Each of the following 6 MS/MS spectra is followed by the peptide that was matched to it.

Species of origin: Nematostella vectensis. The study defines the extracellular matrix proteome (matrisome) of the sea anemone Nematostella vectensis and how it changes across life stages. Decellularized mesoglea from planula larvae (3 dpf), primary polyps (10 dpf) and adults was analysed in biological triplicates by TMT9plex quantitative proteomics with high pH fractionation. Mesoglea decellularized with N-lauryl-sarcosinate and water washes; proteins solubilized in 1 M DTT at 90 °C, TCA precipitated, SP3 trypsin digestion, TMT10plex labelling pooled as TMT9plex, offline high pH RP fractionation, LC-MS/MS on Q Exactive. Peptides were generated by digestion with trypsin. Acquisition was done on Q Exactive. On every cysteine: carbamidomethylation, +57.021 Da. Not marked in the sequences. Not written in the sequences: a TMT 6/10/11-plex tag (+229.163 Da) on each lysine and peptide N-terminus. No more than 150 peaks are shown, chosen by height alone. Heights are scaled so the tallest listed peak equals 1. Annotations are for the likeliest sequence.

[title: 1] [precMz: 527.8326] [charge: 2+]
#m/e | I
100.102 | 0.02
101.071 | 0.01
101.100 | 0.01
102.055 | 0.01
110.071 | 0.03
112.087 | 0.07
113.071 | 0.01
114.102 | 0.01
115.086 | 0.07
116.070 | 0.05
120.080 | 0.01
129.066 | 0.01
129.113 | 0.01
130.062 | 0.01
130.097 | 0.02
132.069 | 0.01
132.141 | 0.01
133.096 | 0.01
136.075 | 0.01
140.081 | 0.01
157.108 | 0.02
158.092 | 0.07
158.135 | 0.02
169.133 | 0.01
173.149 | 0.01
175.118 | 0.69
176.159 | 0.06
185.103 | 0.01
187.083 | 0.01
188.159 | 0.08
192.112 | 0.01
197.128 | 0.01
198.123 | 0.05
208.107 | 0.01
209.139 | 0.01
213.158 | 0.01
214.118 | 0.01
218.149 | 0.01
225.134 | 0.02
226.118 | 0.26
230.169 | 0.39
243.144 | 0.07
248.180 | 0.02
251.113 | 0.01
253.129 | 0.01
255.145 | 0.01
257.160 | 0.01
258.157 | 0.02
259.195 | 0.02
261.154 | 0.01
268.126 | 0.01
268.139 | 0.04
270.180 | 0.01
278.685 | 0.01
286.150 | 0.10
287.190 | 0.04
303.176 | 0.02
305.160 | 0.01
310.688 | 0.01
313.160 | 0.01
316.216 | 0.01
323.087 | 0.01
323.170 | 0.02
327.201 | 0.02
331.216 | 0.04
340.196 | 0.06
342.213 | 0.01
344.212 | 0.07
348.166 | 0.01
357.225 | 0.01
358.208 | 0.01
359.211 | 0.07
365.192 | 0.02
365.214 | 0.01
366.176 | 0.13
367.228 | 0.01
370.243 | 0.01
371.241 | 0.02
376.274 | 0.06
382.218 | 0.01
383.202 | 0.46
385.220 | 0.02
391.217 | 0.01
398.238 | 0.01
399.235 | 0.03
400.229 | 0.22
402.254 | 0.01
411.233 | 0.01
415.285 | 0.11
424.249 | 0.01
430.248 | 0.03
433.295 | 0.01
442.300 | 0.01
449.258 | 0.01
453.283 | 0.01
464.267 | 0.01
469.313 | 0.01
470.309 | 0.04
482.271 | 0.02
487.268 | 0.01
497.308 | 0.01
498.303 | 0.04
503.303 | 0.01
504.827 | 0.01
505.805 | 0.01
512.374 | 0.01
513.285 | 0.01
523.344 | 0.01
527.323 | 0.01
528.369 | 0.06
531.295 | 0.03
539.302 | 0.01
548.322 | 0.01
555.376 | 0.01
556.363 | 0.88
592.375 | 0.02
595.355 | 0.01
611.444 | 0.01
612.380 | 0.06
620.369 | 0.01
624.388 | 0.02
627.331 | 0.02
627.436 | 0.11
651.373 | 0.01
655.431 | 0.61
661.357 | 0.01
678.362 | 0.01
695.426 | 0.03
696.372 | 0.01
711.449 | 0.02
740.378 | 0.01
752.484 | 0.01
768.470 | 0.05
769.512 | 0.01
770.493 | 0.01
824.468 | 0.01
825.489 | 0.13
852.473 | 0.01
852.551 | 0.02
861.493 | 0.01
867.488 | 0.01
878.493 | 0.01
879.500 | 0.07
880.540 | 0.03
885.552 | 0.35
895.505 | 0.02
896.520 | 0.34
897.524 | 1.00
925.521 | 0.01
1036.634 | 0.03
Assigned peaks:
mz,ion
175.118,y1 +R
303.176,y2 +Q
400.229,y3 +P
612.380,y5 +LV
711.449,y6 +V
768.470,y7 +G
287.190,b1 +G
344.212,b2 +G
556.363,b4 +VL
655.431,b5 +V
752.484,b6 +P
880.540,b7 +Q
157.108,y1-H2O
158.092,y1-NH3
286.150,y2-NH3
382.218,y3-H2O
383.202,y3-NH3
482.271,y4-NH3
595.355,y5-NH3
259.195,a1
316.216,a2
415.285,a3
528.369,a4
627.436,a5
852.551,a7
169.133,internal-VP-CO
197.128,internal-VP
198.123,internal-PQ-CO
213.158,internal-VL
226.118,internal-PQ
270.180,internal-GVL
101.071,Q immonium
112.087,R-NH3 immonium
129.113,R immonium
230.169,whole tag
Suggested sequence: GGVLVPQR (99%)
Calculated mass: 1053.6498 Da
Matched intensity: 55%
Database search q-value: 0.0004
Neutral mass: 1053.651 Da

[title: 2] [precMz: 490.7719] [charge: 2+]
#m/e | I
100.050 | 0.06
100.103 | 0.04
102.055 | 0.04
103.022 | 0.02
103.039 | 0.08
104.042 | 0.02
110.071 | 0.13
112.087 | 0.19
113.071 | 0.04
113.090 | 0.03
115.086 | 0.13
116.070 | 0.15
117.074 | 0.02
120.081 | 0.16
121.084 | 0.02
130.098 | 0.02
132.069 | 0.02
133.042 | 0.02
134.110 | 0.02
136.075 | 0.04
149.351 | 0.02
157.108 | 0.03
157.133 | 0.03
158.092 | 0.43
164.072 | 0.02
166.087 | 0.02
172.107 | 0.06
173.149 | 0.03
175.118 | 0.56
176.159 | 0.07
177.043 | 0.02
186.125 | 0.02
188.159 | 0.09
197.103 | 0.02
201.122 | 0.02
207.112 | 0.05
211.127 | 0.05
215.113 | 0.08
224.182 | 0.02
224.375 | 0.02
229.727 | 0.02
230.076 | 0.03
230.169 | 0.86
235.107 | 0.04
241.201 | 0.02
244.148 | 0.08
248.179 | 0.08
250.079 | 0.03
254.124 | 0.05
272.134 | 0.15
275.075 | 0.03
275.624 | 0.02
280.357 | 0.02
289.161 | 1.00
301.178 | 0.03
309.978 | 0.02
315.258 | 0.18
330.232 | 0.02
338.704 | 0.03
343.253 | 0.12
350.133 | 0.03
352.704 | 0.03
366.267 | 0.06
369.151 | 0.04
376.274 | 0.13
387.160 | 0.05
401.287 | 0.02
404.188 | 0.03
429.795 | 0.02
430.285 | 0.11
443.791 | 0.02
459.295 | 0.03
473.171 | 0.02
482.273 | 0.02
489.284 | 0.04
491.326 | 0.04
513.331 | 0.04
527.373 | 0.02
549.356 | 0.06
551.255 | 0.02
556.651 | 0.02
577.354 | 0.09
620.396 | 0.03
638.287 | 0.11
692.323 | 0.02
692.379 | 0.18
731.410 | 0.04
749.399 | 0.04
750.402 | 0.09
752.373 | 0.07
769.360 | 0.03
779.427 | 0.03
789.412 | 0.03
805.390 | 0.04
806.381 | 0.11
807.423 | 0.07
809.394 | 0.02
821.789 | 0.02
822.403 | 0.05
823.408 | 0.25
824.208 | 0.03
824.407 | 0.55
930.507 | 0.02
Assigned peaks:
mz,ion
175.118,y1 +R
289.161,y3 +GG
404.188,y4 +D
551.255,y5 +F
638.287,y6 +S
343.253,b1 +I
430.285,b2 +S
577.354,b3 +F
692.379,b4 +D
749.399,b5 +G
157.108,y1-H2O
158.092,y1-NH3
215.113,y2-NH3
272.134,y3-NH3
387.160,y4-NH3
315.258,a1
549.356,a3
207.112,internal-SF-CO
230.076,internal-DGG
235.107,internal-SF
350.133,internal-SFD
112.087,R-NH3 immonium
120.081,F immonium
230.169,whole tag
113.090,R-NH3 immonium iso1
121.084,F immonium iso1
Suggested sequence: ISFDGGR (99%)
Calculated mass: 979.5290 Da
Matched intensity: 55%
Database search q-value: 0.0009
Source protein: Vacuolar protein sorting-associated protein 16 homolog (NEMVEDRAFT_v1g228040, A7RHU4)
Neutral mass: 979.529 Da

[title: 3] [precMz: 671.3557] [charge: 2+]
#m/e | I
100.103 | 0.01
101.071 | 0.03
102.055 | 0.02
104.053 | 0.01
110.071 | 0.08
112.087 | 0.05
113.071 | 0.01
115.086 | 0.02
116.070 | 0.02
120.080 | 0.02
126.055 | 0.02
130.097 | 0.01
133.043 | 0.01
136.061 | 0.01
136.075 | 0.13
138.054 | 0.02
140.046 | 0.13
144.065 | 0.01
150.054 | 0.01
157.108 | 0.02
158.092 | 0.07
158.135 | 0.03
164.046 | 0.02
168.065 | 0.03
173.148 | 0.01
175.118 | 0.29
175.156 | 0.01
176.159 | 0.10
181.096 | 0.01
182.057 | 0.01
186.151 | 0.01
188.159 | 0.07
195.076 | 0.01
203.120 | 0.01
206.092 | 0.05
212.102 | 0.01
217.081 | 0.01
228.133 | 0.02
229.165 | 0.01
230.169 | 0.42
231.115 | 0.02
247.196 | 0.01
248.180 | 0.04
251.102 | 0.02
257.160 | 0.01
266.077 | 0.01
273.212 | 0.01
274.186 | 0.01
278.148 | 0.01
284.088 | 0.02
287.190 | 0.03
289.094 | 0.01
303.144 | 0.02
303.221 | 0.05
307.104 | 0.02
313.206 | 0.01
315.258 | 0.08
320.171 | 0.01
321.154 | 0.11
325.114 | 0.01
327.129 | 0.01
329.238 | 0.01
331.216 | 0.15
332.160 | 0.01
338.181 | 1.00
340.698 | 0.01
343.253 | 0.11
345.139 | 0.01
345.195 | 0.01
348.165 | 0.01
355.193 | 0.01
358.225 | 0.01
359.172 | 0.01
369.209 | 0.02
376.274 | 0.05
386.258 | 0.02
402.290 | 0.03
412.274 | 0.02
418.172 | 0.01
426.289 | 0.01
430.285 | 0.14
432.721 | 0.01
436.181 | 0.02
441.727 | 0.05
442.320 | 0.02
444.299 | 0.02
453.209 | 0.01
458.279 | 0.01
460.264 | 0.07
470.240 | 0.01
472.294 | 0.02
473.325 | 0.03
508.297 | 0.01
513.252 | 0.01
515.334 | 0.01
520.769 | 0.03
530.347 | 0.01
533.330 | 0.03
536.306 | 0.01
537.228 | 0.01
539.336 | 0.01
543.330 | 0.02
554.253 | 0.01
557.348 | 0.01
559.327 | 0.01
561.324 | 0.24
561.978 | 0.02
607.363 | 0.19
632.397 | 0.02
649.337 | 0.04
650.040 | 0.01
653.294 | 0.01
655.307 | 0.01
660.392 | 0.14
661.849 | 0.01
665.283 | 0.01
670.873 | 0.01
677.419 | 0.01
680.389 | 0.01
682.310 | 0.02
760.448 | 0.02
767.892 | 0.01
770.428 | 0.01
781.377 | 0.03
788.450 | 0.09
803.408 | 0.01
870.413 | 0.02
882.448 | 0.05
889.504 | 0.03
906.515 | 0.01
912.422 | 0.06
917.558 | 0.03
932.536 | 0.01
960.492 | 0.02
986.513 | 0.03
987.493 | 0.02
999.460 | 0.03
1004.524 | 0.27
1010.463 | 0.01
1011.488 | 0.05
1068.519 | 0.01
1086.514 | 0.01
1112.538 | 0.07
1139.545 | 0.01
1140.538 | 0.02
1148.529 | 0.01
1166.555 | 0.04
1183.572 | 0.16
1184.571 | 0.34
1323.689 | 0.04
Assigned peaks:
mz,ion
175.118,y1 +R
338.181,y2 +Y
453.209,y3 +D
554.253,y4 +T
682.310,y5 +Q
781.377,y6 +V
912.422,y7 +M
1011.488,y8 +V
331.216,b1 +T
430.285,b2 +V
561.324,b3 +M
660.392,b4 +V
788.450,b5 +Q
889.504,b6 +T
1004.524,b7 +D
157.108,y1-H2O
158.092,y1-NH3
320.171,y2-H2O
321.154,y2-NH3
436.181,y3-NH3
537.228,y4-NH3
665.283,y5-NH3
412.274,b2-H2O
986.513,b7-H2O
987.493,b7-NH3
303.221,a1
402.290,a2
533.330,a3
632.397,a4
203.120,internal-VM-CO
217.081,internal-TD
228.133,internal-VQ
231.115,internal-VM
327.129,internal-QTD-H2O
345.139,internal-QTD
359.172,internal-MVQ
101.071,Q immonium
104.053,M immonium
112.087,R-NH3 immonium
136.075,Y immonium
230.169,whole tag
Suggested sequence: TVMVQTDYR (99%)
Calculated mass: 1340.6961 Da
Matched intensity: 55%
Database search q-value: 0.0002
Source protein: Cilia- and flagella-associated protein 91 (NEMVEDRAFT_v1g166745, A7S5P5)
Neutral mass: 1340.697 Da

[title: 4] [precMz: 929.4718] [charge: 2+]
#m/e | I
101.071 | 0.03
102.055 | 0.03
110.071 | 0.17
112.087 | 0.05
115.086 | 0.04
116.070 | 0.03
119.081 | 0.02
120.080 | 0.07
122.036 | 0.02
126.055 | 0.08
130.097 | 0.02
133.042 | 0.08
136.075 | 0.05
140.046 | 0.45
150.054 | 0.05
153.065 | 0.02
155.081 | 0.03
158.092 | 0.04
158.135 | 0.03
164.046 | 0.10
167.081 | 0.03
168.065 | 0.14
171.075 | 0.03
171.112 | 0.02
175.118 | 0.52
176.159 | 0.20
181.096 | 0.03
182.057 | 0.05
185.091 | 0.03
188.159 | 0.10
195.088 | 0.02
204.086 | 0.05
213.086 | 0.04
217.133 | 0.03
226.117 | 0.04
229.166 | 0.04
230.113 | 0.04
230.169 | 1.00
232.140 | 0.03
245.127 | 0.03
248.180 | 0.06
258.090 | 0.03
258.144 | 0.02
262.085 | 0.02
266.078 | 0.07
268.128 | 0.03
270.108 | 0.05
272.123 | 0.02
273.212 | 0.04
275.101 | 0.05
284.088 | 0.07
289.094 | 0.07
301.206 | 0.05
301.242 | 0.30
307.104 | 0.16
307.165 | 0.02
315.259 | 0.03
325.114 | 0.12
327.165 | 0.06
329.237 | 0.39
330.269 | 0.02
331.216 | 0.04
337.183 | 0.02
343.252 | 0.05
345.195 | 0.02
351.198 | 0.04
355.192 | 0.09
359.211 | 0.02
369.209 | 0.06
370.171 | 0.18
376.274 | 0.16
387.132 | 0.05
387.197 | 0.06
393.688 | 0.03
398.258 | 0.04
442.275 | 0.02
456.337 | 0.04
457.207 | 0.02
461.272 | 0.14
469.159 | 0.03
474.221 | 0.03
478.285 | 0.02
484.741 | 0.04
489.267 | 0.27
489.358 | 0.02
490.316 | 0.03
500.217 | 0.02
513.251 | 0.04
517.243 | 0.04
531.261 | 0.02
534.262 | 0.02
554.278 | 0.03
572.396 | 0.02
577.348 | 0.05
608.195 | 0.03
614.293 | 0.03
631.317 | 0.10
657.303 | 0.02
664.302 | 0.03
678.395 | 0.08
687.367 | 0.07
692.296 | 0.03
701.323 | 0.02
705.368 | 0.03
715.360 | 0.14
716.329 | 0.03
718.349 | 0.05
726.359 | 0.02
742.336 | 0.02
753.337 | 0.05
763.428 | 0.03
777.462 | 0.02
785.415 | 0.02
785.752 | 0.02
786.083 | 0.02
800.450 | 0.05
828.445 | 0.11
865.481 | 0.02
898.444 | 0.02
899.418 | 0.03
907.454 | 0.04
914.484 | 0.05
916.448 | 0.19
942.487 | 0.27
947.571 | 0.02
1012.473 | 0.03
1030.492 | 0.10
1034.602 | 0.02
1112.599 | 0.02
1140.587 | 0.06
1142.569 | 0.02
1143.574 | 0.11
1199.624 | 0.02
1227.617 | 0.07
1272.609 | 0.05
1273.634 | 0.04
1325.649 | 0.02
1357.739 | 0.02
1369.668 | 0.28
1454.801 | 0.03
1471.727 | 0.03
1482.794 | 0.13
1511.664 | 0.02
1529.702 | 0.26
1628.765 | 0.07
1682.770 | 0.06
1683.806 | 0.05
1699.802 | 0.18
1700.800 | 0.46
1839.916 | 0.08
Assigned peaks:
mz,ion
175.118,y1 +R
387.197,y3 +PD
534.262,y4 +F
631.317,y5 +P
718.349,y6 +S
916.448,y8 +PT
1030.492,y9 +N
1143.574,y10 +L
1272.609,y11 +E
1369.668,y12 +P
1529.702,y13 +C
329.237,b1 +V
489.267,b2 +C
715.360,b4 +PE
828.445,b5 +L
942.487,b6 +N
1140.587,b8 +PT
1227.617,b9 +S
1471.727,b11 +PF
1683.806,b13 +PD
158.092,y1-NH3
370.171,y3-NH3
517.243,y4-NH3
614.293,y5-NH3
701.323,y6-NH3
898.444,y8-H2O
899.418,y8-NH3
1012.473,y9-H2O
301.242,a1
461.272,a2
687.367,a4
800.450,a5
1112.599,a8
1199.624,a9
387.132,internal-CPE
457.207,internal-PFPD
500.217,internal-CPEL
102.055,E immonium
112.087,R-NH3 immonium
120.080,F immonium
133.042,C(cam) immonium
230.169,whole tag
Suggested sequence: VCPELNPTSPFPDR (99%)
Calculated mass: 1856.9294 Da
Matched intensity: 49%
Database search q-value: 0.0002
Source protein: Dicer 1 (U3MHS9)
Neutral mass: 1856.929 Da

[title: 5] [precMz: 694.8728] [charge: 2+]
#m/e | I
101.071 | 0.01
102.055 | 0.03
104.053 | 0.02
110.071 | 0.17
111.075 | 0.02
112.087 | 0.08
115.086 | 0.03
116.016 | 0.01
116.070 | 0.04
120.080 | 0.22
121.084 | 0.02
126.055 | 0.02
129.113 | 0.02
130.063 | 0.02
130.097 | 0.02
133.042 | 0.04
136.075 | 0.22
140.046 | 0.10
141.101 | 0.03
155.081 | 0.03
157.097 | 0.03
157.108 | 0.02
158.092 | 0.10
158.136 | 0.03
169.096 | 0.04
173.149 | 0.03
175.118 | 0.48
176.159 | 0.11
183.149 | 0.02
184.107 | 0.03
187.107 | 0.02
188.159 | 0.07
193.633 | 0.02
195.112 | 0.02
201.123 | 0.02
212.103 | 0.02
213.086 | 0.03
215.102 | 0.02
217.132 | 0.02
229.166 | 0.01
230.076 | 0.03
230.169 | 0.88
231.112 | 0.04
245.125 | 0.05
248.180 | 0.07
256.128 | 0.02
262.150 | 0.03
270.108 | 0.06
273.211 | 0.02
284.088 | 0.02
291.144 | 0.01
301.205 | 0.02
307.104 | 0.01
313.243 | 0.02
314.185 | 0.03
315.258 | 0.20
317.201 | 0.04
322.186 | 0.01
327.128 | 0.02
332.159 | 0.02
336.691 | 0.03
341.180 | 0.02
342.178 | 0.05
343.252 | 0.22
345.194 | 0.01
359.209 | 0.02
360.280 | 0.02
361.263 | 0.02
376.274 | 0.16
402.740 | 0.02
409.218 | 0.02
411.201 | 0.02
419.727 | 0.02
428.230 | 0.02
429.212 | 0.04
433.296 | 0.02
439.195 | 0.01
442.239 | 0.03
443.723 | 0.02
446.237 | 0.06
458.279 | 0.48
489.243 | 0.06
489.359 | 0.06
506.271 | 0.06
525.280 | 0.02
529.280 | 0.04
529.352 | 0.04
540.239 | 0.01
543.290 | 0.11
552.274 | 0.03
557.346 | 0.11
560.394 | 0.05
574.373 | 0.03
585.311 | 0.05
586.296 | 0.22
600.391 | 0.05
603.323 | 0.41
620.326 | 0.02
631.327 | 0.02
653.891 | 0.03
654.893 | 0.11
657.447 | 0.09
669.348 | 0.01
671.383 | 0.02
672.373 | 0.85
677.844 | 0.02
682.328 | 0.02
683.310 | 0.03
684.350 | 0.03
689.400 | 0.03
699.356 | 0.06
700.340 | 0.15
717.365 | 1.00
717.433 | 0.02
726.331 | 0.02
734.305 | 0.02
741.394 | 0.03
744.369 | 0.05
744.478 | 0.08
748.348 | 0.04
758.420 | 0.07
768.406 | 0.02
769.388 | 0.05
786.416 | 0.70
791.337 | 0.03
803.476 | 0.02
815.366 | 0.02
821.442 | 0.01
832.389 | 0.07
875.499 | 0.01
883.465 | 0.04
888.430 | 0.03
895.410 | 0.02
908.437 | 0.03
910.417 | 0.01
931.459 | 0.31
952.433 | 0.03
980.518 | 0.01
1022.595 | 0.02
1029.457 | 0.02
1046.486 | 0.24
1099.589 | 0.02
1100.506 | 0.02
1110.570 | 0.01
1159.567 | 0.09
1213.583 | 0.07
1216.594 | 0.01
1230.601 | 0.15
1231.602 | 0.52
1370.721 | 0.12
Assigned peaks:
mz,ion
175.118,y1 +R
262.150,y2 +S
409.218,y3 +F
506.271,y4 +P
603.323,y5 +P
717.365,y6 +N
832.389,y7 +D
931.459,y8 +V
1046.486,y9 +D
343.252,b1 +I
458.279,b2 +D
557.346,b3 +V
672.373,b4 +D
786.416,b5 +N
883.465,b6 +P
980.518,b7 +P
157.108,y1-H2O
158.092,y1-NH3
245.125,y2-NH3
489.243,y4-NH3
585.311,y5-H2O
586.296,y5-NH3
699.356,y6-H2O
700.340,y6-NH3
815.366,y7-NH3
1029.457,y9-NH3
768.406,b5-H2O
769.388,b5-NH3
1110.570,b8-NH3
315.258,a1
529.352,a3
758.420,a5
184.107,internal-NP-CO
187.107,internal-DV-CO
195.112,internal-PP
212.103,internal-NP
215.102,internal-DV
230.076,internal-DN
327.128,internal-DNP
332.159,internal-PFS
342.178,internal-PPF
429.212,internal-PPFS
112.087,R-NH3 immonium
120.080,F immonium
129.113,R immonium
230.169,whole tag
121.084,F immonium iso1
Suggested sequence: IDVDNPPFSR (99%)
Calculated mass: 1387.7299 Da
Matched intensity: 63%
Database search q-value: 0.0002
Source protein: RRM domain-containing protein (NEMVEDRAFT_v1g163860, A7RXI1)
Neutral mass: 1387.731 Da

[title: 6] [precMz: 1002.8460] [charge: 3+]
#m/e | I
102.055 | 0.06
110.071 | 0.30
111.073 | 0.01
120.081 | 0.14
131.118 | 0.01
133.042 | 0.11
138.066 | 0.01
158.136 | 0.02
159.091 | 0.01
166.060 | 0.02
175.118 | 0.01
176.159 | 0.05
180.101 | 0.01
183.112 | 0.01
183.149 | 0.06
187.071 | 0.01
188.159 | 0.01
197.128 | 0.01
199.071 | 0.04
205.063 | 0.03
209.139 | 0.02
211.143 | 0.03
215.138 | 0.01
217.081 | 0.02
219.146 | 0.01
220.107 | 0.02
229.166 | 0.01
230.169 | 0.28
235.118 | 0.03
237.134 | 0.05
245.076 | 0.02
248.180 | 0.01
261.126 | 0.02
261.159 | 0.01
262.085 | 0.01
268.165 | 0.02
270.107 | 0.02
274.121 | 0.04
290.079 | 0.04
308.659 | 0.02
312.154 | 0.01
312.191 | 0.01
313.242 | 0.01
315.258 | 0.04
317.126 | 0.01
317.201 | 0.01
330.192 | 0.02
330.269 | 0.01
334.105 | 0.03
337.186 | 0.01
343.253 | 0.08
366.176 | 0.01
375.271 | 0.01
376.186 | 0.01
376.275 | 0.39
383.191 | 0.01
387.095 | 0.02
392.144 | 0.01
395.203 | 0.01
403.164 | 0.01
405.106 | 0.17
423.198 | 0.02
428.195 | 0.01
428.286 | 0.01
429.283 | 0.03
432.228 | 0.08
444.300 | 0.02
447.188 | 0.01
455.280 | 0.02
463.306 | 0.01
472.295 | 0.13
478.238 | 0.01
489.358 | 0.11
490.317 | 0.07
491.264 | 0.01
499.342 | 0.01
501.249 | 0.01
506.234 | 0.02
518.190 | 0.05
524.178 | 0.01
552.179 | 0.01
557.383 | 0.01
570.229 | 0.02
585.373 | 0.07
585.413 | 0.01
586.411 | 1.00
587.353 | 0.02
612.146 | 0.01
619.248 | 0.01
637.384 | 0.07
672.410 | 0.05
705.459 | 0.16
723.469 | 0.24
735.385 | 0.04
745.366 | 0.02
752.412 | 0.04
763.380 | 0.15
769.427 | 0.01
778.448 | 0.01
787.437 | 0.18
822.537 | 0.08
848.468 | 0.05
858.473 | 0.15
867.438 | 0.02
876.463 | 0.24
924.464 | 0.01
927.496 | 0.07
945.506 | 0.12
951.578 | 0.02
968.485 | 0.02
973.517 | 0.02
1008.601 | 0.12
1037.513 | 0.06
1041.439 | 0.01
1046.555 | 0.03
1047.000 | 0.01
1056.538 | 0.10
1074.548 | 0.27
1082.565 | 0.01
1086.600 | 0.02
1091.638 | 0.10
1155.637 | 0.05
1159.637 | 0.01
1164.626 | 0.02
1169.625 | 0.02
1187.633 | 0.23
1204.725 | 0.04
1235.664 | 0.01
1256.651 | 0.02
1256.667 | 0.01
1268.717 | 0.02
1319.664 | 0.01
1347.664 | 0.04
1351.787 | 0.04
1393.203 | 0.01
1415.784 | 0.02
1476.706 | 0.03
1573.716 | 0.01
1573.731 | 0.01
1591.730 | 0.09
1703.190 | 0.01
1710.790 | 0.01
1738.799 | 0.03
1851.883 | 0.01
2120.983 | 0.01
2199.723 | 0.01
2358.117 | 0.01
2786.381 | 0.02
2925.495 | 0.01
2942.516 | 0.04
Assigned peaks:
mz,ion
376.275,y1 +K
489.358,y2 +I
586.411,y3 +P
723.469,y4 +H
822.537,y5 +V
951.578,y6 +E
1008.601,y7 +G
1155.637,y8 +M(+15.99)
1268.717,y9 +L
1415.784,y10 +F
343.253,b1 +I
472.295,b2 +E
585.373,b3 +I
672.410,b4 +S
787.437,b5 +D
858.473,b6 +A
945.506,b7 +S
1074.548,b8 +E
1187.633,b9 +L
1347.664,b10 +C
1476.706,b11 +E
1591.730,b12 +D
1738.799,b13 +F
1851.883,b14 +L
705.459,y4-H2O
1091.638,y8-CH4SO
1204.725,y9-CH4SO
1351.787,y10-CH4SO
769.427,b5-H2O
927.496,b7-H2O
1056.538,b8-H2O
1169.625,b9-H2O
1573.716,b12-H2O
2120.983,b17-CH4SO
315.258,a1
444.300,a2
557.383,a3
1046.555,a8
1159.637,a9
1319.664,a10
183.149,internal-PI-CO
187.071,internal-DA
199.071,internal-SE-H2O
205.063,internal-M(+15.99)G
209.139,internal-VH-CO
211.143,internal-PI
217.081,internal-SE
235.118,internal-HP
237.134,internal-VH
245.076,internal-ED
261.126,internal-LM(+15.99)
261.159,internal-FL
262.085,internal-CE-CO
274.121,internal-LC
290.079,internal-CE
334.105,internal-M(+15.99)GE
366.176,internal-EVH
376.186,internal-DFL
387.095,internal-CED-H2O
392.144,internal-EDF
403.164,internal-ELC
405.106,internal-CED
423.198,internal-GEVH
447.188,internal-LM(+15.99)GE
518.190,internal-LCED
102.055,E immonium
110.071,H immonium
120.081,F immonium
133.042,C(cam) immonium
230.169,whole tag
111.073,H immonium iso1
Suggested sequence: IEISDASELCEDFLM(+15.99)GEVHPIK (99%)
Calculated mass: 3005.5132 Da
Matched intensity: 77%
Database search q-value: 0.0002
Source protein: ADF-H domain-containing protein (NEMVEDRAFT_v1g181605, A7RT59)
Neutral mass: 3005.516 Da